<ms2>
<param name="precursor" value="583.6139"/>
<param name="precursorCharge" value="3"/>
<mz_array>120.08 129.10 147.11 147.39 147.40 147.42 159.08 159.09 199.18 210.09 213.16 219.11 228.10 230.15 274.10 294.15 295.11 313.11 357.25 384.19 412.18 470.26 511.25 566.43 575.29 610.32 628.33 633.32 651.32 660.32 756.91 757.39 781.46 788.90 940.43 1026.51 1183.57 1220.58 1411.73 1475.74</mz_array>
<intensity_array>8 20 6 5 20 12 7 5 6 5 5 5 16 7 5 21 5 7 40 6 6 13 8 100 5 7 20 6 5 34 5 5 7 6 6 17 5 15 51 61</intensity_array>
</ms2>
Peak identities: 147.11 (y1); 294.15 (y2); 1220.58 (y9); 660.32 (y10++); 1475.74 (y12); 788.90 (y13++); 274.10 (b3); 129.10 (y1-H2O); 230.15 (y2-CH4SO); 628.33 (y10-CH4SO++); 651.32 (y10-H2O++); 1411.73 (y12-CH4SO); 313.11 (b4-H2O); 412.18 (b5-H2O); 511.25 (b6-H2O); 120.08 (Imm-F)
First choice: DGTGVVEFLRHEDM[+15.9949]K
Confidence in the match: probable
Elemental formula: C74H117N21O26S
Error: -0.0 ppm
Matched intensity: 47%
Residues the ladder does not order: D1-G2, G4-V5, E7-D13

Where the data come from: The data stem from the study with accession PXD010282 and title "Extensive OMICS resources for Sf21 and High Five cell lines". Species listed for the study: Spodoptera frugiperda and Trichoplusia ni. Experimental condition: strain: High Five; material: cells; extract: tryptic peptides, high pH reversed-phase prefractionated; method: MaxQuant Andromeda peak list, HCD FTMS. The peptides come from proteins digested with trypsin. Charge deconvolution was applied to those fragments whose charge was readable.